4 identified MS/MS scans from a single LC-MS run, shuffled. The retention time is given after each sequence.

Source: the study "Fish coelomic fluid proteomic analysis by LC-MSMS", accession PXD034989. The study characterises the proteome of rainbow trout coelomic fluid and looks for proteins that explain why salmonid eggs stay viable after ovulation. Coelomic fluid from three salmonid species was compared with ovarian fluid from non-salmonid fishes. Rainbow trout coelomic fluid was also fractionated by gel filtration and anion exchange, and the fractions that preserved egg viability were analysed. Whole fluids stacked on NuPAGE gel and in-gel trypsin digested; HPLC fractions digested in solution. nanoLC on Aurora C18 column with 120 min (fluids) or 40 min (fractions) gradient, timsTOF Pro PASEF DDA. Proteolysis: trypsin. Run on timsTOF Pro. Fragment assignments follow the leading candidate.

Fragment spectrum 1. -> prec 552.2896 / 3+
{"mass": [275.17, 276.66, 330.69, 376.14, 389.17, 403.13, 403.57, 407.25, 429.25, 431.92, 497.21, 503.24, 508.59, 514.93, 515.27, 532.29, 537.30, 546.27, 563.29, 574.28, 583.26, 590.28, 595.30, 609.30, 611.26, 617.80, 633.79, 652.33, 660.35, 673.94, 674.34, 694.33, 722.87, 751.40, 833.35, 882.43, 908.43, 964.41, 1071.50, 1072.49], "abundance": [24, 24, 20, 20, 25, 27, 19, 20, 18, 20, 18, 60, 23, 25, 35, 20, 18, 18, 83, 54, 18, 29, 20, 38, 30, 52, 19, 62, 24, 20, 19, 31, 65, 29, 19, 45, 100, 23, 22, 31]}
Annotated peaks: 532.29 (int PPLSH) | 537.30 (y(4)+) | 563.29 (int PLSHQ) | 574.28 (y(9)++) | 617.80 (y(10)++) | 652.33 (y(5)+) | 674.34 (y(11)++) | 694.33 (int PLSHQM) | 722.87 (y(12)++) | 882.43 (y(7)+)
Putative peptide: LPPLSHQMVDYINK (99%)
Eluted at 55.3 min

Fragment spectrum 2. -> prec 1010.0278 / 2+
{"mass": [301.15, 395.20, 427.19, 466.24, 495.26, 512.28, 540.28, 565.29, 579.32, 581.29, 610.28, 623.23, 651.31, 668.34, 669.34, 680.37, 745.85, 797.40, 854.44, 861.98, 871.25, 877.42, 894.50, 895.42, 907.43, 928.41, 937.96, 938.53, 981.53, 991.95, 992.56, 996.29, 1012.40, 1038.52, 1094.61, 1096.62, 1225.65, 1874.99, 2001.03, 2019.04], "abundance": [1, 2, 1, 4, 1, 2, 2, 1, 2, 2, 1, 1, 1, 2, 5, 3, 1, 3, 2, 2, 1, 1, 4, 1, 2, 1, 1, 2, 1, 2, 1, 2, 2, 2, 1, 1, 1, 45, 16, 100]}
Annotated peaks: 395.20 (y(3)+) | 427.19 (b(5)+) | 466.24 (y(4)+) | 512.28 (a(6)+) | 540.28 (b(6)+) | 579.32 (y(5)+) | 651.31 (b(7)-NH3+) | 668.34 (b(7)+) | 680.37 (y(6)+) | 894.50 (y(8)+) | 907.43 (b(9)-H2O+) | 981.53 (y(9)+) | 1038.52 (b(10)+) | 1094.61 (y(10)+) | 1874.99 (y(17)+) | 2019.04 (prec+)
Putative peptide: GSPGQIQQELSTITLAGYR (99%)
Eluted at 77.9 min

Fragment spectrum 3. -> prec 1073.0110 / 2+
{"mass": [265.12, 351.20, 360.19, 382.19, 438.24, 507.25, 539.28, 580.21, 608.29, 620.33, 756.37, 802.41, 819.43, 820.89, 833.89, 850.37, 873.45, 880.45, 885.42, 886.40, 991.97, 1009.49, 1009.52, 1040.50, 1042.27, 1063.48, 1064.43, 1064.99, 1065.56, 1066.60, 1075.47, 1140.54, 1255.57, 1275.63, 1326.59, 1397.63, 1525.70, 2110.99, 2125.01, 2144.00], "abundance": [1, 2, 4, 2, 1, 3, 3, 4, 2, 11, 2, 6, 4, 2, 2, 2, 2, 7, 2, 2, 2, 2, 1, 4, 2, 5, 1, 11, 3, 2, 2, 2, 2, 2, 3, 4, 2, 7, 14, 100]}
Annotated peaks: 265.12 (b(2)+) | 351.20 (y(3)+) | 360.19 (b(3)-H2O+) | 438.24 (y(4)+) | 507.25 (b(4)+) | 539.28 (y(5)+) | 620.33 (b(5)+) | 802.41 (b(7)-NH3+) | 819.43 (b(7)+) | 873.45 (b(8)-NH3+) | 880.45 (y(9)+) | 1009.49 (y(10)+) | 1140.54 (y(11)+) | 1255.57 (y(12)+) | 1326.59 (y(13)+) | 1397.63 (y(14)+) | 1525.70 (y(15)+)
Putative peptide: YTLEIQAADMEGNGLTSFGK (99%)
Eluted at 77.2 min

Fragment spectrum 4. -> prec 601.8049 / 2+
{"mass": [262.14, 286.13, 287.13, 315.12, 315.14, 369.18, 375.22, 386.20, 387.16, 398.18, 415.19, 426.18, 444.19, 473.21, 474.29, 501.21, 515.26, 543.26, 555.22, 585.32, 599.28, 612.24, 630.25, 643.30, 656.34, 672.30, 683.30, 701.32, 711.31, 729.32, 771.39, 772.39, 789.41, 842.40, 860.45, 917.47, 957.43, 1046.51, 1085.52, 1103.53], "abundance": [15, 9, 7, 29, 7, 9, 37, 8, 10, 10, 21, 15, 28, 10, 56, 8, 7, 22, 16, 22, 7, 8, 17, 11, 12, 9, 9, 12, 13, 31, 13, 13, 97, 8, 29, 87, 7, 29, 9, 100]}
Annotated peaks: 262.14 (y(2)+) | 315.14 (int GAW) | 375.22 (y(3)+) | 387.16 (int AWE) | 415.19 (int WEV) | 444.19 (int EGAW) | 474.29 (y(4)+) | 585.32 (y(5)-H2O+) | 701.32 (a(7)+) | 711.31 (b(7)-H2O+) | 729.32 (b(7)+) | 772.39 (y(6)-NH3+) | 789.41 (y(6)+) | 860.45 (y(7)+) | 917.47 (y(8)+) | 1046.51 (y(9)+) | 1085.52 (y(10)-H2O+) | 1103.53 (y(10)+)
Putative peptide: VGEGAWEVLDK (99%)
Eluted at 55.2 min